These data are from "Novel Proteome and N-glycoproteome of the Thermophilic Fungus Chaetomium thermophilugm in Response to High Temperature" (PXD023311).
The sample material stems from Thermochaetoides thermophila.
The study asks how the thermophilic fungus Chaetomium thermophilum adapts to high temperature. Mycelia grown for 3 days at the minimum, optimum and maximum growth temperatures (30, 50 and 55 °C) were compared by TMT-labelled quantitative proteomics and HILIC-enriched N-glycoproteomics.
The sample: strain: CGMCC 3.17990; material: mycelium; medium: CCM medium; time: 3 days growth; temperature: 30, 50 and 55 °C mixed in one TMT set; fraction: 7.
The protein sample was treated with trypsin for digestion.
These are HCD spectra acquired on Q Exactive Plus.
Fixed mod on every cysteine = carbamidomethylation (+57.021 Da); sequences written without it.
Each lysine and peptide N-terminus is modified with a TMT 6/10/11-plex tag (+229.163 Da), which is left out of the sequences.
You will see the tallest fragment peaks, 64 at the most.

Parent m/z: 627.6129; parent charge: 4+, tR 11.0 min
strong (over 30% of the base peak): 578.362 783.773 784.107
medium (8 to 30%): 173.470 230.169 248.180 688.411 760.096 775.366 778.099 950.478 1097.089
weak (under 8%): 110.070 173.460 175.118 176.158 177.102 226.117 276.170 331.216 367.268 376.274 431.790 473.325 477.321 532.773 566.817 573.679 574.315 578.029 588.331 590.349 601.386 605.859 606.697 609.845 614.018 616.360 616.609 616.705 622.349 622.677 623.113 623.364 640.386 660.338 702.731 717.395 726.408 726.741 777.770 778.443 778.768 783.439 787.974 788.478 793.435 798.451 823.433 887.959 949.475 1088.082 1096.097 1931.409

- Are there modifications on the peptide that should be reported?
  Yes, modified as follows: deamidation on N5.

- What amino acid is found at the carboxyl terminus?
  The residue is lysine (K).

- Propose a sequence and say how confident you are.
  TAEEN(+0.98)KPVSTEEKK
Probability: 0.99
Other contenders: nothing close

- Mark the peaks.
  376.27 [y1 +K]; 367.27 [y2^2+ +K]; 431.79 [y3^2+ +E]; 590.35 [y6^2+ +STE]; 688.41 [y8^2+ +PV]; 578.36 [y9^3+ +K]; 616.71 [y10^3+ +N(+0.98)]; 702.73 [y12^3+ +EE]; 726.41 [y13^3+ +A]; 331.22 [b1 +T]; 660.34 [b4 +AEE]; 775.37 [b5 +N(+0.98)]; 566.82 [b6^2+ +K]; 823.43 [b11^2+]; 887.96 [b12^2+ +E]; 623.11 [p-18^4+]; 717.40 [int. TEEK]; 230.17 [whole tag]; 623.36 [p-18^4+ iso1]; 726.74 [y13^3+ iso1]

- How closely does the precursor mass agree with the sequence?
  theoretical_mz=627.6148; error=-3.1 ppm.